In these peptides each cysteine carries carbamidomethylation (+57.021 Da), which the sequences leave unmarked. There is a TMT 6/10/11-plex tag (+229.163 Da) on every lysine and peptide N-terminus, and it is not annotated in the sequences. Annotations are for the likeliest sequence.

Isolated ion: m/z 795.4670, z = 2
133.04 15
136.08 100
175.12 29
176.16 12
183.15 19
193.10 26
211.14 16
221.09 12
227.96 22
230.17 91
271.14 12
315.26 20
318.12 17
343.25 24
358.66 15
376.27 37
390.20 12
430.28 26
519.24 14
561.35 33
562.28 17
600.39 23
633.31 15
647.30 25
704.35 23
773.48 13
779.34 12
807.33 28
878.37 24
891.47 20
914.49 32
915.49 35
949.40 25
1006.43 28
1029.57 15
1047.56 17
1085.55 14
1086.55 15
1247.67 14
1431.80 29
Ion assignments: 230.17 [whole tag], 315.26 [a1], 343.25 [b1], 376.27 [y1], 430.28 [b2], 561.35 [y3], 600.39 [b4], 891.47 [y6], 1029.57 [b8], 1047.56 [y8], 1247.67 [y10]
Peptide call: LSIGVSQDGQK
Confidence in the match: 0.99
Modified residues: only the fixed ones
Elemental formula: C63[13C]8H122N16[15N]2O22
Calculated mass: 1588.9190 Da
Intensity explained: 33%
Bonds covered: 7 of 10
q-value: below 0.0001
Organism: Drosophila melanogaster
Precursor neutral mass: 1588.919 Da
Residues whose order the peaks leave open: S6-D8, G9-Q10

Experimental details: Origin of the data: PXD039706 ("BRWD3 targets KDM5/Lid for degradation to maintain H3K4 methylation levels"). The sample was obtained from Drosophila melanogaster. Recorded for this sample: material: embryos; time: 18-24 h after egg laying; extract: anti-HA immunoprecipitation; mixed conditions: BRWD3-HA IP and Oregon-R control IP, 3 replicates each. Protein cleavage by trypsin. Spectra from Orbitrap Fusion, fragmentation method HCD.